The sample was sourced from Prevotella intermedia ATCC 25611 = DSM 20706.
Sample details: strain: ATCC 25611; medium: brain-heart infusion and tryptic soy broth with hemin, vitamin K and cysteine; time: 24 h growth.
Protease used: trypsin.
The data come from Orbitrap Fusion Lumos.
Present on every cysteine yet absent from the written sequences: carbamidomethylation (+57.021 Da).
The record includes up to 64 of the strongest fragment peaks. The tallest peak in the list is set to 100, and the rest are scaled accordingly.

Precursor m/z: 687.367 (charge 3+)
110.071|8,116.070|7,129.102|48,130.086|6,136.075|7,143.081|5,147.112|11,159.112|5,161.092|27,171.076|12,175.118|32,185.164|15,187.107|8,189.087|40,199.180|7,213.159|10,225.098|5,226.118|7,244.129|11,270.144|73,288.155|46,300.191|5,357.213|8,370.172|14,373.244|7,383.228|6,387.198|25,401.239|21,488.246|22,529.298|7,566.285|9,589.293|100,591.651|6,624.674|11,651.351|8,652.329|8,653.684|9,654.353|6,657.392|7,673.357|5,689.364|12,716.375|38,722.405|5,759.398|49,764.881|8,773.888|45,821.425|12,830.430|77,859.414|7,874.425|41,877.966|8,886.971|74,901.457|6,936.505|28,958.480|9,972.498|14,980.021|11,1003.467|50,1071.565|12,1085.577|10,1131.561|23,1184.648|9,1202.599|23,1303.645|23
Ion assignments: SV-CO internal (159.112); a2 (161.092); b2-H2O (171.076); y1 (175.118); VI-CO internal (185.164); SV internal (187.107); b2 (189.087); VI internal (213.159); DK internal (244.129); b3-H2O (270.144); b3 (288.155); SVI internal (300.191); LDK internal (357.213); y3-NH3 (370.172); a4 (373.244); b4-H2O (383.228); y3 (387.198); b4 (401.239); y4 (488.246); y10(2+) (566.285); y5 (589.293); y16(3+) (591.651); y17(3+) (624.674); b12(2+) (651.351); y12(2+) (652.329); y18(3+) (653.684); y13(2+) (716.375); y7 (759.398); y14-H2O(2+) (764.881); y14(2+) (773.888); y15-H2O(2+) (821.425); y15(2+) (830.430); y8 (874.425); y16-H2O(2+) (877.966); y16(2+) (886.971); y17(2+) (936.505); y18(2+) (980.021); y9 (1003.467); y10 (1131.561); y11 (1202.599); y12 (1303.645)
Peptide matches:
1. TSVILDKTAKEDAVTTPDR (firm)
Modified residues: none
Explained intensity: 83%
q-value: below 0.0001